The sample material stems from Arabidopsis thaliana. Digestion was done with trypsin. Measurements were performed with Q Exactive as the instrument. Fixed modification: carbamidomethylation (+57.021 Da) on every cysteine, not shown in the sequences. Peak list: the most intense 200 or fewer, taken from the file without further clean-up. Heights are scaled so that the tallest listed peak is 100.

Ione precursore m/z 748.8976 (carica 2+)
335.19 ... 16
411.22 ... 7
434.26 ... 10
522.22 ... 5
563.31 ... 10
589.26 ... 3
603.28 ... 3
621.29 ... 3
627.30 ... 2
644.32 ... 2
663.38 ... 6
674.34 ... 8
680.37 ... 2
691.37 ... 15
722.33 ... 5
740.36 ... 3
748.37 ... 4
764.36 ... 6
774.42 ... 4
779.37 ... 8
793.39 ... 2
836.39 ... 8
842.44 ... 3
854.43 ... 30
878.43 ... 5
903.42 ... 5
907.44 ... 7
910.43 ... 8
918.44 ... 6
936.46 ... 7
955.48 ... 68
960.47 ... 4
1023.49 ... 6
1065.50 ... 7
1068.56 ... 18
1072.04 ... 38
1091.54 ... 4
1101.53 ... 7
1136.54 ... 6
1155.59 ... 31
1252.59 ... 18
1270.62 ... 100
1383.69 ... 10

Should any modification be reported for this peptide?
No, none to report.

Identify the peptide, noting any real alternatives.
LLDSLTYQEVTSK
Probability correct: 99%

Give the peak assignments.
411.22 (b4-H2O); 434.26 (y4); 522.22 (int. TYQE); 563.31 (y5); 627.30 (y11-NH3 2+); 674.34 (y6-NH3); 691.37 (y6); 854.43 (y7); 955.48 (y8); 1068.56 (y9); 1155.59 (y10); 1270.62 (y11); 1383.69 (y12)

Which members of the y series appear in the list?
y4, y5, y6, y7, y8, y9, y10, y11 and y12.

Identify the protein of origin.
Uridylate kinase PUMPKIN, chloroplastic (PUMPKIN, Q9LSA9), residues 271 to 283; it is shared, with other genes numbering 2.

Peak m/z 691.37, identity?
m/z 691.37 corresponds to y6, i.e. the last 6 residues (QEVTSK), charge 1+.

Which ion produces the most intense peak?
The annotation at m/z 1270.62 is y11, which stands for the last 11 residues (DSLTYQEVTSK), charge 1+.